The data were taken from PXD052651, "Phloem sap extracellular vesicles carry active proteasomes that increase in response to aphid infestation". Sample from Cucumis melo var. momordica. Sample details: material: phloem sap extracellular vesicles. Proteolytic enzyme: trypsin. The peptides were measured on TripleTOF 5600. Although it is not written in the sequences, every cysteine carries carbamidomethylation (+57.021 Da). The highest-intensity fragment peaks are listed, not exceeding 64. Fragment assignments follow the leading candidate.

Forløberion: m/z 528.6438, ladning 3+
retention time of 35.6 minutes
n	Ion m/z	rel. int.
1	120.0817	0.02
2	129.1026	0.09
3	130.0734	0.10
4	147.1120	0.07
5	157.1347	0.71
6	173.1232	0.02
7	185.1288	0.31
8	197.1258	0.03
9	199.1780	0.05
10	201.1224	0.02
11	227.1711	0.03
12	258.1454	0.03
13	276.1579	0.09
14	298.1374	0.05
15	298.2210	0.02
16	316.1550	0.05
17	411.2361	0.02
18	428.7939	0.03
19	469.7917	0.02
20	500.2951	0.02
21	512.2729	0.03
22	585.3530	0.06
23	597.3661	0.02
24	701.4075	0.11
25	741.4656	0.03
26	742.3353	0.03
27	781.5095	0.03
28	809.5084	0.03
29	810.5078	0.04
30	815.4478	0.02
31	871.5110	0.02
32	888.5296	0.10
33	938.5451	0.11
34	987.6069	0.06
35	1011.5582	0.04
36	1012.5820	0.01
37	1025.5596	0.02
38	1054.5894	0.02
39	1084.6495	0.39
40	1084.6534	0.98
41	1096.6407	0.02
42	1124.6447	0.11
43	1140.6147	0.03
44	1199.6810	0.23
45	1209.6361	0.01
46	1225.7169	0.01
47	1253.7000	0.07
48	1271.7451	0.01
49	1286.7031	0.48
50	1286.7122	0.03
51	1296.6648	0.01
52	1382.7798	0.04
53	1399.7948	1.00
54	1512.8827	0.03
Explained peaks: y1+ +K at 147.1120; y2+ +E at 276.1579; y5+ +PLV at 585.3530; y6+ +R at 741.4656; y7+ +F at 888.5296; y8+ +V at 987.6069; y9+ +P at 1084.6495; y10+ +D at 1199.6810; y11+ +S at 1286.7122; y12+ +L at 1399.7948; y13+ +L at 1512.8827; b2+ +AL at 185.1288; y1-H2O+ at 129.1026; y2-H2O+ at 258.1454; y7-NH3+ at 871.5110; y12-NH3+ at 1382.7798; a2+ at 157.1347; int LS at 201.1224; int PVFR at 500.2951; imm F at 120.0817
Proposed peptide: ALLSDPVFRPLVEK
Chance of being right: 0.99
Modifications: none; Calculated monoisotopic mass: 1582.9083 Da; Error: +0.8 ppm; Intensity explained: 56%; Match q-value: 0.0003; Protein match: L-ascorbate peroxidase (E5676_scaffold968G00160, A0A5A7T916); Neutral mass: 1582.910 Da